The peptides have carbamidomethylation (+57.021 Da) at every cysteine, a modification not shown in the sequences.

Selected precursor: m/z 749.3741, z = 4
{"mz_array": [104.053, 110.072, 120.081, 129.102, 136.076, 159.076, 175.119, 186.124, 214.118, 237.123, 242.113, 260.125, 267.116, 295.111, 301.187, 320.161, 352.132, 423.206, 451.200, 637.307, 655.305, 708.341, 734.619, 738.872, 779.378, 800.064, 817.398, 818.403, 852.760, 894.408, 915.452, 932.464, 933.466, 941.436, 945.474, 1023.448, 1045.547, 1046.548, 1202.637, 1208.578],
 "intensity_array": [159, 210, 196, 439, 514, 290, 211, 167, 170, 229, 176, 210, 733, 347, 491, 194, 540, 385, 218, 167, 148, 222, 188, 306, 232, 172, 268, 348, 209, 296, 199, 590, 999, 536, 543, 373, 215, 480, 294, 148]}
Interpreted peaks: 175.119: y1 | 637.307: y5 | 779.378: y7 | 894.408: y8 | 1023.448: y9 | 1208.578: y11 | 655.305: y12^2 | 945.474: y17^2 | 159.076: b2 | 260.125: b3 | 708.341: b6 | 242.113: b3-H2O | 110.072: Imm-H | 120.081: Imm-F | 136.076: Imm-Y
What it could be: {"TGTYR[+0.9840]QLFHPEQLITGKEDAANNYAR": "very likely"}
Theoretical neutral mass: 2993.4631 Da; Error: +1.4 ppm

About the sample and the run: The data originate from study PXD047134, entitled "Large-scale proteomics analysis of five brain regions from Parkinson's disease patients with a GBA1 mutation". Source organism: Homo sapiens. Experimental condition: material: brain tissue; clinical group: idiopathic Parkinson's disease. The enzyme used for digestion was trypsin. Instrument: Q Exactive HF (fragmentation by HCD).